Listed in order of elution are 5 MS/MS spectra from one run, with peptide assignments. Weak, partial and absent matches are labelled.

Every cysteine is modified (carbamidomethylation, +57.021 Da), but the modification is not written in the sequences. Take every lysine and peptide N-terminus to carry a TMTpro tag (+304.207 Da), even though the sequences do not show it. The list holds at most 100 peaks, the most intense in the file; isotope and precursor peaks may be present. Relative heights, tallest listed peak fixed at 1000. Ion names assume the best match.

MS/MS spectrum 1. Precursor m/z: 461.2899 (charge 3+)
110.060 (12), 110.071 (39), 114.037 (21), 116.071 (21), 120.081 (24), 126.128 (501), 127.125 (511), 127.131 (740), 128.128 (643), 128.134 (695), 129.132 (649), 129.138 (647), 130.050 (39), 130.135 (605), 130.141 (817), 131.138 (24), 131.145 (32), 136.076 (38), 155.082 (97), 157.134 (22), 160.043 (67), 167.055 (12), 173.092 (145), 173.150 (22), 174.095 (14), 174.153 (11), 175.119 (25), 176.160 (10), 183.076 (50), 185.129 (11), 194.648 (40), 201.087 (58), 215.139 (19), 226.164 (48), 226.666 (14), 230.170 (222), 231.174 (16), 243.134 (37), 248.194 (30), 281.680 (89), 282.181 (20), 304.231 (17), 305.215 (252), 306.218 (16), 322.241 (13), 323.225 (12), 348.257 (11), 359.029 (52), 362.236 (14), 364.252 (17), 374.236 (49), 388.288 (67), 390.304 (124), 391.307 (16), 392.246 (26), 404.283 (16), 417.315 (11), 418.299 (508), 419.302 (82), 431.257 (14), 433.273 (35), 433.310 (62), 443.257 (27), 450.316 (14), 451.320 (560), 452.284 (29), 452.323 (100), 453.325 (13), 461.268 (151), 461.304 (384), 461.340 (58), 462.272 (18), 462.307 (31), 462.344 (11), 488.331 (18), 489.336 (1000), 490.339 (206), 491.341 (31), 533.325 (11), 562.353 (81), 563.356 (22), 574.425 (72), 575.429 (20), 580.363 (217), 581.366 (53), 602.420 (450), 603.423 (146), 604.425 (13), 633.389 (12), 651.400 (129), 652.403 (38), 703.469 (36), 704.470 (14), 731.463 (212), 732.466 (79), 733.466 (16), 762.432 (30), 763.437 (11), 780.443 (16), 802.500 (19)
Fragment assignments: tag reporter 126.128 | tag reporter 127.125 | tag reporter 127.131 | tag reporter 128.128 | tag reporter 128.134 | tag reporter 129.132 | tag reporter 129.138 | tag reporter 130.135 | tag reporter 130.141 | tag reporter 131.138 | tag reporter 131.145 | internal-AL-CO 157.134 | internal-EA-CO 173.092 | internal-EA-CO iso1 174.095 | internal-EA-H2O 183.076 | internal-AL 185.129 | internal-EA 201.087 | internal-LE-CO 215.139 | y1^2 226.164 | y1^2 iso1 226.666 | internal-LE 243.134 | y2-H2O^2 281.680 | y2-H2O^2 iso1 282.181 | cleaved tag 305.215 | cleaved tag iso1 306.218 | a1 390.304 | a1 iso1 391.307 | b1 418.299 | b1 iso1 419.302 | y1-H2O 433.310 | y1 451.320 | y1 iso1 452.323 | y1 iso2 453.325 | b2 489.336 | b2 iso1 490.339 | b2 iso2 491.341 | y2-H2O 562.353 | y2-H2O iso1 563.356 | a3 574.425 | a3 iso1 575.429 | y2 580.363 | y2 iso1 581.366 | b3 602.420 | b3 iso1 603.423 | b3 iso2 604.425 | y3-H2O 633.389 | y3 651.400 | y3 iso1 652.403 | a4 703.469 | a4 iso1 704.470 | b4 731.463 | b4 iso1 732.466 | b4 iso2 733.466 | y4-H2O 762.432 | y4-H2O iso1 763.437 | y4 780.443 | b5 802.500
Likeliest peptide: LALEAEK
P(correct): 90%
Chemical formula: C50[13C]14H110N10[15N]4O18; Theoretical neutral mass: 1380.8474 Da; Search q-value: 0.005; Taxon: Homo sapiens

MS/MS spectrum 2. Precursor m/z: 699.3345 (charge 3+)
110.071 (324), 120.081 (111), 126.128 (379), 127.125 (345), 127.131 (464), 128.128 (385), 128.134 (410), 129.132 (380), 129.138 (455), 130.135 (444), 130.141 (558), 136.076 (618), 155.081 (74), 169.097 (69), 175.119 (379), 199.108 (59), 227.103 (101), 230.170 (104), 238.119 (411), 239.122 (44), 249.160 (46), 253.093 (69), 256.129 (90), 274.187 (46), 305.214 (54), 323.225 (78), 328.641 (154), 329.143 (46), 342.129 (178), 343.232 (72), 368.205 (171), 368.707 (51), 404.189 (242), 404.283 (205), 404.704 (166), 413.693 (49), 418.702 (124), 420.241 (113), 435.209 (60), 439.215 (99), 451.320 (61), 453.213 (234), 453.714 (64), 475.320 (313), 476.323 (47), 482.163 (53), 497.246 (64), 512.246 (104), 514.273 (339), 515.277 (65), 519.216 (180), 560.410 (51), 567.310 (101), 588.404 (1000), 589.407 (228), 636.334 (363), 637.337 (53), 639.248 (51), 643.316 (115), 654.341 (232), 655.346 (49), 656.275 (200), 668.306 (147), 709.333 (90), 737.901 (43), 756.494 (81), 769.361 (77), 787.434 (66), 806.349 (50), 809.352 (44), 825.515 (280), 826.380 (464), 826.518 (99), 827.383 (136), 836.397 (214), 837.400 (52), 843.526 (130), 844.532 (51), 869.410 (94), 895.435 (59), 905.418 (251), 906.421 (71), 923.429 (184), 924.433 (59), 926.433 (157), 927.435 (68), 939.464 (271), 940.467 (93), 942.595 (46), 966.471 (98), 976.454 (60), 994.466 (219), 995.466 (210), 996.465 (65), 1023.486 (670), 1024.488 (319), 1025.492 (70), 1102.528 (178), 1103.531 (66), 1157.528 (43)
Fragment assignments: none
Likeliest peptide: no reliable match

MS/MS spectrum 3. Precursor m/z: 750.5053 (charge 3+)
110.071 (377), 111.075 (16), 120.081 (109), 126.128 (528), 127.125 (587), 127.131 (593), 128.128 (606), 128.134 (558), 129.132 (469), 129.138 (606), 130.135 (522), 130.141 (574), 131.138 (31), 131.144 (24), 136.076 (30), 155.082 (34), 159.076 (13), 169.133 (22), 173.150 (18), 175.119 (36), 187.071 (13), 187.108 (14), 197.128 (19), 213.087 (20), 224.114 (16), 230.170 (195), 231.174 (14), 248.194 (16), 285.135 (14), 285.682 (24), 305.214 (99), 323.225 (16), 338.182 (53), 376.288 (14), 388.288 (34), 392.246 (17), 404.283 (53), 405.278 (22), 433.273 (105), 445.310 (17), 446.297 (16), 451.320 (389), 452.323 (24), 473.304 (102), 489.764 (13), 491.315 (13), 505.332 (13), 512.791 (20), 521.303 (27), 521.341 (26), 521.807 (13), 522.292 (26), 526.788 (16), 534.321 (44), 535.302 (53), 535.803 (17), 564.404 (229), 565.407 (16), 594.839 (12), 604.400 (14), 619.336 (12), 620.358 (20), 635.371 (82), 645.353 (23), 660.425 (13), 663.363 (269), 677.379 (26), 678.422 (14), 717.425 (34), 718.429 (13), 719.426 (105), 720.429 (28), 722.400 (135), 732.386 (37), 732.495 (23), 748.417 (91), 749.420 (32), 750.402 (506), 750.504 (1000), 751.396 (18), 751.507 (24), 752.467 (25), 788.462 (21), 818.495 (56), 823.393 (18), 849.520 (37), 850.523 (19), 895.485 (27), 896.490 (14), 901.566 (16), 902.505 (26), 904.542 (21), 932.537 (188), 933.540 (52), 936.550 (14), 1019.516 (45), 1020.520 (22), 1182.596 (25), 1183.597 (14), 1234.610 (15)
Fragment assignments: none
Likeliest peptide: not identified

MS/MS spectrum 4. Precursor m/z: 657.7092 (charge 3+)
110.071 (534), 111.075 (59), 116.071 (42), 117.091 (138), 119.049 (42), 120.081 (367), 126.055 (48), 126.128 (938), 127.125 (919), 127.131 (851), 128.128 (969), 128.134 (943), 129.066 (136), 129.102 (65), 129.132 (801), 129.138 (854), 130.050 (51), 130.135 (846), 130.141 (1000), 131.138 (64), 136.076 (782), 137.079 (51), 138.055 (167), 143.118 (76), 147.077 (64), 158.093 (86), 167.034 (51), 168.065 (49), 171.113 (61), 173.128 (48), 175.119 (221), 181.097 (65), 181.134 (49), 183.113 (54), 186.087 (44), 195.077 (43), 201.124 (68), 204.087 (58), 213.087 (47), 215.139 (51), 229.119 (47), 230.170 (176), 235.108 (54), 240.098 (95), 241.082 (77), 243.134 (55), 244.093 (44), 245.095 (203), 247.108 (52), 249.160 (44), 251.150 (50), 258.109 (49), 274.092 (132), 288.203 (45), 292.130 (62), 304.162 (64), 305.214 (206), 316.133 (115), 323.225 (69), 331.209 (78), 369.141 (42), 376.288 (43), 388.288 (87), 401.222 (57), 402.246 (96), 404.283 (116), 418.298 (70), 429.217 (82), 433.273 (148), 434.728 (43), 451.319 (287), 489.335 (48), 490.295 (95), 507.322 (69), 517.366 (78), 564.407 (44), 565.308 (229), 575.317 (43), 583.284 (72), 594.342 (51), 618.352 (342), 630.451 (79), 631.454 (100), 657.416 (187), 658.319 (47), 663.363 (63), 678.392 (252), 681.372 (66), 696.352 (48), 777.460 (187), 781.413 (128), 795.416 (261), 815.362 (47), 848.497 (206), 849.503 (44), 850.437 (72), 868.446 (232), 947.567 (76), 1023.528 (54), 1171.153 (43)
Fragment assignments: none
Likeliest peptide: unknown
A peptide near this m/z would explain some peaks: QGQYSPM(+15.99)AIEEQVAVIYAGVR (4+, m/z 658.10): y1 175.119 | y3 331.209 | y4 402.246 | b2 490.295 | y5 565.308 | b3 618.352 | y6 678.392 | y7 777.460 | b4 781.413 | y8 848.497 | b5 868.446 | y9 947.567

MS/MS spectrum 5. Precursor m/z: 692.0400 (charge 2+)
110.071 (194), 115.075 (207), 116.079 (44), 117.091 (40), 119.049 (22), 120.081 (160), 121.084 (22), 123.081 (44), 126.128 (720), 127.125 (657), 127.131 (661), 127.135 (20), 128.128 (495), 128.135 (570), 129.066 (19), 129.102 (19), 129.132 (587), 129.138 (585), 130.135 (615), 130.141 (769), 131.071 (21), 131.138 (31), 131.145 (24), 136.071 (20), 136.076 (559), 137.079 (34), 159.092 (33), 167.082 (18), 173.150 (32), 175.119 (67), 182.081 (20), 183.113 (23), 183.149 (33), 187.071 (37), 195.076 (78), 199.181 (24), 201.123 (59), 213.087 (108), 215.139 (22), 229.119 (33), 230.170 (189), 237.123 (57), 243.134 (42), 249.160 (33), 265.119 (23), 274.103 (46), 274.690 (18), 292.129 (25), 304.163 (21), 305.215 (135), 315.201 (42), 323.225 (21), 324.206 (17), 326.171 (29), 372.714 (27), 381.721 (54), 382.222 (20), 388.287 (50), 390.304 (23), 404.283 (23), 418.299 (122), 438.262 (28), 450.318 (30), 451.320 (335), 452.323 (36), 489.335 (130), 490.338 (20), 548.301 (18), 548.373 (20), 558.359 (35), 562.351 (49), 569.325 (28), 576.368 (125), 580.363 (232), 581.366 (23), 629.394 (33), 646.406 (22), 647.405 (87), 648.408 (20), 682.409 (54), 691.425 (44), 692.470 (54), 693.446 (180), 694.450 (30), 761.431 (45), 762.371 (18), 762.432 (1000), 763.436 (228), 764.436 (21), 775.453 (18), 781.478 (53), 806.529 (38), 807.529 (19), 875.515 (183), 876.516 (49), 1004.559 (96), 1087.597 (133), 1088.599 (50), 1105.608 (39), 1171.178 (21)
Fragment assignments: none
Likeliest peptide: none found
A peptide near this m/z would explain some peaks: LASADIETYLLEK (3+, m/z 692.07): y1 451.320 | b2 489.335 | b3 576.368 | y2 580.363 | b4 647.405 | y3 693.446 | b5 762.432 | y4 806.529 | b6 875.515 | b7 1004.559 | b8 1105.608

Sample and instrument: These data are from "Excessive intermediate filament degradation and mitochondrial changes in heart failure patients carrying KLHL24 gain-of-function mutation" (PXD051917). The sample comes from Homo sapiens. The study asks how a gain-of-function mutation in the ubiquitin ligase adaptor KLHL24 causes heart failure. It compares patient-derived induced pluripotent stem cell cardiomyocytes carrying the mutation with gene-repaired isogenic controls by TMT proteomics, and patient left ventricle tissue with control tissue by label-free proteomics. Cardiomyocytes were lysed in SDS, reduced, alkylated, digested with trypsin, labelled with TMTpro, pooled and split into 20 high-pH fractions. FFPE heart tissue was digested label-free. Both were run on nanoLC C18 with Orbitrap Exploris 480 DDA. The enzyme used for digestion was trypsin. Data were collected with HCD fragmentation on Orbitrap Exploris 480.